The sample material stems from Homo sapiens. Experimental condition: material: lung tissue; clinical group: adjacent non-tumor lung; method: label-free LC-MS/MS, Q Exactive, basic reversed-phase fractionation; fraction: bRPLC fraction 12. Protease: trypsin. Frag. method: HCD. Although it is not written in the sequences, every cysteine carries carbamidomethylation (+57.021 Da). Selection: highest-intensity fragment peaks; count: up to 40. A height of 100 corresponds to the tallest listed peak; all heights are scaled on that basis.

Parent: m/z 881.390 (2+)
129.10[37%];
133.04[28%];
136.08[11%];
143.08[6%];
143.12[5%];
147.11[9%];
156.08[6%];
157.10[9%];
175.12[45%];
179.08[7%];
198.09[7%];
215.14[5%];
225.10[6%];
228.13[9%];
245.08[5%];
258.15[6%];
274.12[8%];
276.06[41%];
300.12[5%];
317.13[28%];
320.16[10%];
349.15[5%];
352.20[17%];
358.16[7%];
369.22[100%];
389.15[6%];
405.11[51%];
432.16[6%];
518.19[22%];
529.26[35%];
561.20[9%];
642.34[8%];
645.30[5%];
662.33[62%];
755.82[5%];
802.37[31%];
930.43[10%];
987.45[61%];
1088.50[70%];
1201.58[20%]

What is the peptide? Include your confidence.
1. (carb)-LCDELTGQCICPPR (99%)

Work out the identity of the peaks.
| m/z | ion |
|---|---|
| 129.10 | a1 |
| 133.04 | Imm-C(cam) |
| 157.10 | b1 |
| 175.12 | y1 |
| 215.14 | internal-LT |
| 245.08 | internal-DE |
| 274.12 | internal-CI |
| 276.06 | internal-CD |
| 317.13 | b2 |
| 352.20 | y3-NH3 |
| 358.16 | internal-DEL |
| 369.22 | y3 |
| 405.11 | internal-CDE |
| 432.16 | b3 |
| 518.19 | internal-CDEL |
| 529.26 | y4 |
| 561.20 | b4 |
| 642.34 | y5 |
| 802.37 | y6 |
| 930.43 | y7 |
| 987.45 | y8 |
| 1088.50 | y9 |
| 1201.58 | y10 |

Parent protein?
Laminin subunit alpha-5 (LAMA5, O15230), residues 1490 to 1503.

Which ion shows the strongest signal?
m/z 369.22, ion y3, the last 3 residues (PPR), charge 1+.

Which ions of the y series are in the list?
y1, y3, y4, y5, y6, y7, y8, y9 and y10.